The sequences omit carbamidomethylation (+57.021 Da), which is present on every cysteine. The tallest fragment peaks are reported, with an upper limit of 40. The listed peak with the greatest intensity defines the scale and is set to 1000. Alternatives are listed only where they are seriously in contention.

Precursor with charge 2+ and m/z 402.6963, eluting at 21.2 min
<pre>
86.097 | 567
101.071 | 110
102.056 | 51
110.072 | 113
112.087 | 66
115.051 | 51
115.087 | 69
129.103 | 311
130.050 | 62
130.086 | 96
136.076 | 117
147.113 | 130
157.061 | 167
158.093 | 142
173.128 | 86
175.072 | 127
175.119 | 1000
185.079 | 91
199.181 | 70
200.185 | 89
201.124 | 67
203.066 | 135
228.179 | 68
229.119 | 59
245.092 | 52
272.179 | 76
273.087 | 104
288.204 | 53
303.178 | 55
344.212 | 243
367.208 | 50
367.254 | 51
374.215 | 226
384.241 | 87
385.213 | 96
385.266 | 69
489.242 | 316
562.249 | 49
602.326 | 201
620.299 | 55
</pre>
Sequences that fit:
1. SDLDAQR, 99%
Modified residues: none
Formula: C31H53N11O14
Share of listed intensity explained: 55%
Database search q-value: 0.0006
Stretches of unproven order: S1-D2
Fragment assignments: 86.097 [imm L/I] | 101.071 [imm Q] | 112.087 [imm R-NH3] | 158.093 [y1-NH3] | 175.072 [a2] | 175.119 [y1] | 201.124 [DL-CO internal] | 203.066 [b2] | 229.119 [DL internal] | 303.178 [y2] | 374.215 [y3] | 489.242 [y4] | 602.326 [y5]

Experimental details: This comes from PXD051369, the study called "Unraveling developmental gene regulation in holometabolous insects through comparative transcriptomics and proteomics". The sample derives from Bombyx mori. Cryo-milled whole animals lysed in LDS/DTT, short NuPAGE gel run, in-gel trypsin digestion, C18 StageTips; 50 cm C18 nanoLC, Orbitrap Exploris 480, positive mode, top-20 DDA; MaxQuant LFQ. Experimental condition: material: whole animal; time: egg, freshly laid (white); stage: egg. Digest: trypsin. Spectra were recorded on Orbitrap Exploris 480 using HCD fragmentation.